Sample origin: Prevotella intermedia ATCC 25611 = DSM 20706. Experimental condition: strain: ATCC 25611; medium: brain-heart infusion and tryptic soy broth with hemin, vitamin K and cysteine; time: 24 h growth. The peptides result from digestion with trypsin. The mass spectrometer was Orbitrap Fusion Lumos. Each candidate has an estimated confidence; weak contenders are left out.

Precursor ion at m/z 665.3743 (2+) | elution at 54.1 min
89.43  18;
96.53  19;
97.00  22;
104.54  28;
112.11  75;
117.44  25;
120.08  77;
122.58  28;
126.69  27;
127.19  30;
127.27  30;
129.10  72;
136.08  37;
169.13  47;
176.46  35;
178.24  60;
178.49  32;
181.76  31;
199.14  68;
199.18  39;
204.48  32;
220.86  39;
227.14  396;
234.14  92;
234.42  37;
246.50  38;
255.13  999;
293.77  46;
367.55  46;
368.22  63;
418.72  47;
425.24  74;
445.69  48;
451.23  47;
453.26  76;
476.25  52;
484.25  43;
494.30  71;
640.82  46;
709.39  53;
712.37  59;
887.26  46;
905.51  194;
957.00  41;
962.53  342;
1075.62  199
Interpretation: (+26)-IDIGPVNTFISK (high)
Share of listed intensity explained: 70%; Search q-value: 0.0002; Precursor neutral mass: 1328.734 Da; Order not fixed by the main ion series: I1-D2, P5-V6, N7-T8, F9-I10, S11-K12
Ion assignments:
  112.11 a1
  120.08 Imm-F
  129.10 y1-H2O
  227.14 a2
  234.14 y2
  255.13 b2
  368.22 b3
  425.24 b4
  453.26 y8 2+
  476.25 internal-NTFI
  494.30 y4
  709.39 y6
  905.51 y8
  962.53 y9
  1075.62 y10